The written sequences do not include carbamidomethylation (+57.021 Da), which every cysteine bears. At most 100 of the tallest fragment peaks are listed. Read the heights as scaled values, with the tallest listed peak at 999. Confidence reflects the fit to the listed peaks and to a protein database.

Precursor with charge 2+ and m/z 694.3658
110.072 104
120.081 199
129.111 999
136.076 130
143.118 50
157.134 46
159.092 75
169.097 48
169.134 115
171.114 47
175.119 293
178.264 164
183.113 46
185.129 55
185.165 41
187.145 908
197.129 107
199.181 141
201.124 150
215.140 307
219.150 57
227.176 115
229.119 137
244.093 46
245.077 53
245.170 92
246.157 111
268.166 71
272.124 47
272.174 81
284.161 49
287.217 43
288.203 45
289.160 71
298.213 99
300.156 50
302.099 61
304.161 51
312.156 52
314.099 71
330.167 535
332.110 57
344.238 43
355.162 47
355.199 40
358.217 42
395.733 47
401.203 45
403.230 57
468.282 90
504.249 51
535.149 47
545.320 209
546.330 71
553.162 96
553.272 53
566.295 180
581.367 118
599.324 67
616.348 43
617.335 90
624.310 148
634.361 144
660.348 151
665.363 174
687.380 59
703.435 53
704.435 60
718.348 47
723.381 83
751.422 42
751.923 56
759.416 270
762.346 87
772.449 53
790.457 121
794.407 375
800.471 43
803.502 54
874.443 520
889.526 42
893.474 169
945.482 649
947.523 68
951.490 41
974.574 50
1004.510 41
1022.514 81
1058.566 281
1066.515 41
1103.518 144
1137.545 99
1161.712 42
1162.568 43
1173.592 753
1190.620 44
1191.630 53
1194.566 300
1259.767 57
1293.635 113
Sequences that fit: {"TLDLADVDWIAR": "99%"}
PTMs: none | Chemical formula: C62H98N16O20 | Monoisotopic mass: 1386.7143 Da | Mass error: +2.0 ppm | Cleavages seen: 9 of 11 | Protein match: Transcriptional regulator protein (RHE_CH00536, Q2KCT2) | Residues: 206-217 | Protein's organism: Rhizobium etli | Measured neutral mass: 1386.717 Da | Order not shown by the fragments: T1-L2, W9-I10
Ion assignments:
187.145,a(2)
1173.592,y(10)
945.482,y(8)
330.167,b(3)
874.443,y(7)
215.140,b(2)
175.119,y(1)
1058.566,y(9)
759.416,y(6)
545.320,y(4)
660.348,y(5)
246.157,y(2)
197.129,b(2)-H2O
159.092,W immonium
312.156,b(3)-H2O
300.156,int DLA

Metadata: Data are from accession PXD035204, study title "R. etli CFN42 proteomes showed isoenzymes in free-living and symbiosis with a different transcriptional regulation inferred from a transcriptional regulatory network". This sample is of Rhizobium etli CFN 42 origin. Experimental condition: strain: CFN42; material: free-living cells; setting: free-living culture; time: 6 h growth; medium: minimal medium with ammonium chloride and succinate. Digestion was done with trypsin. Peptides were fragmented with HCD and the spectra were recorded on LTQ.